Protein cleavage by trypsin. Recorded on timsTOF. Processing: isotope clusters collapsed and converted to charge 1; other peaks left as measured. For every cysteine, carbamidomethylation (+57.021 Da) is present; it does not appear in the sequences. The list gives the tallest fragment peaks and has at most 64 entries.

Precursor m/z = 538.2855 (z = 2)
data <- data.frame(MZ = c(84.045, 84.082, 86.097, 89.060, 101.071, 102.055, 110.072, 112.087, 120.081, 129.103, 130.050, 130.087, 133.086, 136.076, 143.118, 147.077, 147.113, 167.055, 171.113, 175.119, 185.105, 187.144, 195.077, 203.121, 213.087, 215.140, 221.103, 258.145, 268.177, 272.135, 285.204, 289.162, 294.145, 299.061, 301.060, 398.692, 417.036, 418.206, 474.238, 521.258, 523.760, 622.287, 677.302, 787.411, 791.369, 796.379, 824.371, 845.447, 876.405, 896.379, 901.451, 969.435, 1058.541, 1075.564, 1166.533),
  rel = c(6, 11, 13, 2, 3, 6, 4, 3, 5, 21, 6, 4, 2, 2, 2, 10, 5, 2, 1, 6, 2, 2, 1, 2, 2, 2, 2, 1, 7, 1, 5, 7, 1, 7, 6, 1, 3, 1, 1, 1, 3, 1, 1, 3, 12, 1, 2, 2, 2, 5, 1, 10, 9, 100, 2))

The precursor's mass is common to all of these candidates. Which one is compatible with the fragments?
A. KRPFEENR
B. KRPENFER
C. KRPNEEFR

A

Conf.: 99%
Annotated peaks:
175.119: y1
289.162: y2
418.206: y3
791.369: y6
474.238: y7 2+
285.204: b2
787.411: b6
901.451: b7
272.135: y2-NH3
268.177: b2-NH3
1075.564: p
84.045: imm. E-H2O
84.082: imm. K-NH3
102.055: imm. E
112.087: imm. R-NH3
120.081: imm. F